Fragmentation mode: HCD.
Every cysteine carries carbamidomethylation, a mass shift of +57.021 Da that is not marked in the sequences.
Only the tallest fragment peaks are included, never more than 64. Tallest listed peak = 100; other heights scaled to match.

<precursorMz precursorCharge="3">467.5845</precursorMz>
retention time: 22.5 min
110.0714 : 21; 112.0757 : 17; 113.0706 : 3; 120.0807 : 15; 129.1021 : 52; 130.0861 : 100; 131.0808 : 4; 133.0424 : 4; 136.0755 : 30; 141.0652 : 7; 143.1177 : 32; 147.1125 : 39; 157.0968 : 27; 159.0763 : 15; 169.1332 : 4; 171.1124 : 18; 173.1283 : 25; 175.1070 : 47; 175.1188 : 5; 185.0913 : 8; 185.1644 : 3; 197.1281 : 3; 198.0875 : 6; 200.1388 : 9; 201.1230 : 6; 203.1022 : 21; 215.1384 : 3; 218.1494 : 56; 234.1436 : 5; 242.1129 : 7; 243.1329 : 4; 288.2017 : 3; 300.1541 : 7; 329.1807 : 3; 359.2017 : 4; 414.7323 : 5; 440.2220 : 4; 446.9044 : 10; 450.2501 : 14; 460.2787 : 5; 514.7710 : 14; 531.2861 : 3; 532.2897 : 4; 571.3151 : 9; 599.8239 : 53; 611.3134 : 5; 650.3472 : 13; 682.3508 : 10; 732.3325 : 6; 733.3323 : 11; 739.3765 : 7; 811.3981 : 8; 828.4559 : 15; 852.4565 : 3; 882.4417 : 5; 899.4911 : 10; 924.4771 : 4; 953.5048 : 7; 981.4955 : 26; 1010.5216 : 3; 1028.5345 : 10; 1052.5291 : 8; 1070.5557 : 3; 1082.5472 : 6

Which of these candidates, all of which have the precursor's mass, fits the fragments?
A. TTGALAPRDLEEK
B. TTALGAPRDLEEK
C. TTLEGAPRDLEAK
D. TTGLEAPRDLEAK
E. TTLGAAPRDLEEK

D; TTGLEAPRDLEAK. Ion types: b and y; matched: 5 for A, 4 for B, 10 for C, 13 for D and 6 for E.

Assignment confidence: very high
Fragment matches: 130.0861 y1-NH3, 218.1494 y2, 599.8239 y11++, 129.1021 y1-H2O, 175.1070 a2, 147.1125 y1, 143.1177 int GL-CO, 203.1022 b2, 171.1124 int GL, 159.0763 int TG, 828.4559 y7, 450.2501 y8++, 514.7710 y9++, 650.3472 y12++, 899.4911 y8, 1028.5345 y9, 682.3508 int PRDLEA, 200.1388 y2-H2O, 571.3151 y10++, 185.0913 b2-H2O, 300.1541 int GLE, 141.0652 int TG-H2O, 242.1129 b3-H2O, 201.1230 y2-NH3, 414.7323 y7++, 611.3134 int PRDLE, 460.2787 y4, 243.1329 int LE, 131.0808 int TG-CO, 440.2220 int APRD, 1010.5216 y9-H2O, 215.1384 int LE-CO, 329.1807 y3-H2O